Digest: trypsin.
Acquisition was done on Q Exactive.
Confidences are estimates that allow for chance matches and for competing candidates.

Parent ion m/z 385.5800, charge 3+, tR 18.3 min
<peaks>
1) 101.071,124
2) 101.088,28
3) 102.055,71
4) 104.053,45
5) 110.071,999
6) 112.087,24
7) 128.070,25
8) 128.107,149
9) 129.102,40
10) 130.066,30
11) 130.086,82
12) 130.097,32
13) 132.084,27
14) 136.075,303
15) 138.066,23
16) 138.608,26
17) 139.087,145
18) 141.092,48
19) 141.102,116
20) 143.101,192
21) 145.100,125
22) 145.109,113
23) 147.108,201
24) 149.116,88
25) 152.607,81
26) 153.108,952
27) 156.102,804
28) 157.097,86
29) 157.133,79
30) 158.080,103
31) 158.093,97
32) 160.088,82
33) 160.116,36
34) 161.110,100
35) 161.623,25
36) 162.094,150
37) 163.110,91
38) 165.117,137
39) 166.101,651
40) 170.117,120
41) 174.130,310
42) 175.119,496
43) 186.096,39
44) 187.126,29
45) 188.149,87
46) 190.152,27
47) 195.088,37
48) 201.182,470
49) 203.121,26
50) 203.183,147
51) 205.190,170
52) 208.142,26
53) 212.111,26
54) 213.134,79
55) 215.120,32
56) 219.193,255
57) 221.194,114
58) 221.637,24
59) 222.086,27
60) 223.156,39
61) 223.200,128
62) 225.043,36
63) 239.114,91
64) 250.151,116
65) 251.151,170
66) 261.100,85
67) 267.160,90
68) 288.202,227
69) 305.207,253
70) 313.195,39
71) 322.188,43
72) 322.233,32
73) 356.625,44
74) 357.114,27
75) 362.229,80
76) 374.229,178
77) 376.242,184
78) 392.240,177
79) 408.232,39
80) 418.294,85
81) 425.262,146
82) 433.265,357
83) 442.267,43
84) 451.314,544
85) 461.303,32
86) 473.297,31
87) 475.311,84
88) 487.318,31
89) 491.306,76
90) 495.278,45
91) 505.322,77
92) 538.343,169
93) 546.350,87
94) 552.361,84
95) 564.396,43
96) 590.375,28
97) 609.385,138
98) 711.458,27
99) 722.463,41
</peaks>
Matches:
- [+304.2054]-QLAIHLR | 0.99
Modifications: an iTRAQ 8-plex tag on the N-terminus; Molecular formula: C45[13C]7H91N16[15N]O12; Error: -4.9 ppm; Explained intensity: 23%; Bonds covered: 6 of 6; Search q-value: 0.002; Precursor neutral mass: 1153.718 Da; Order not fixed by the main ion series: none
Assignments:
* 175.119 = y1
* 288.202 = y2
* 425.262 = y3
* 213.134 = y3^2+
* 538.343 = y4
* 609.385 = y5
* 722.463 = y6
* 433.265 = b1
* 546.350 = b2
* 158.093 = y1-NH3
* 408.232 = y3-NH3
* 322.188 = int. AIH
* 101.071 = imm(Q)
* 110.071 = imm(H)
* 112.087 = imm(R-NH3)